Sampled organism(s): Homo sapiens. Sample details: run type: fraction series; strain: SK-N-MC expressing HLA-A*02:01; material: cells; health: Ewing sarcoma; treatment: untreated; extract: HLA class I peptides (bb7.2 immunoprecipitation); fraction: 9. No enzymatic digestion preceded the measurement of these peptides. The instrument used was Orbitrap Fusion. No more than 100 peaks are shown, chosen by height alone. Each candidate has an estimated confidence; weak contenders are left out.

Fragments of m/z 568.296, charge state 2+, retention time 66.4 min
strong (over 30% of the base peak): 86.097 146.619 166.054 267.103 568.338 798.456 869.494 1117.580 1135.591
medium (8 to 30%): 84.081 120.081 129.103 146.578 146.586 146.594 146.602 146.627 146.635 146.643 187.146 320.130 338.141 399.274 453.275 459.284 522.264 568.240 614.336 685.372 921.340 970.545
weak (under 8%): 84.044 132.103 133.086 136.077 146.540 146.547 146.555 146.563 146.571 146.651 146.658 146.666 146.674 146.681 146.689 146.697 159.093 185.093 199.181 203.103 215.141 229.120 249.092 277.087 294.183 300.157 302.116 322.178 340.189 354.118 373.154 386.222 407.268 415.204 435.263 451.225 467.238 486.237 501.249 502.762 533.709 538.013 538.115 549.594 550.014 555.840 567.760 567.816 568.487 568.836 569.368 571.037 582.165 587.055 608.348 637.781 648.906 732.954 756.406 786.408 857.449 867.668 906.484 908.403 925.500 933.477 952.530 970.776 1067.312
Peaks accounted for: 166.054 = y1 | 267.103 = y2 | 338.141 = y3 | 451.225 = y4 | 522.264 = y5 | 386.222 = b3 | 501.249 = b4 | 614.336 = b5 | 685.372 = b6 | 798.456 = b7 | 869.494 = b8 | 970.545 = b9 | 203.103 = y2-CH4SO | 249.092 = y2-H2O | 320.130 = y3-H2O | 952.530 = b9-H2O | 1135.591 = parent | 300.157 = internal DIA | 373.154 = internal AWD | 415.204 = internal WDI | 486.237 = internal AWDI | 84.081 = imm K-NH3 | 86.097 = imm L/I | 159.093 = imm W
Top hit: KAWDIAIATM(+15.99) - 99%
Chemical formula: C51H82N12O15S
Calculated mass: 1134.5743 Da
Share of listed intensity explained: 45%
Bond coverage: 7 of 9
Precursor neutral mass: 1134.577 Da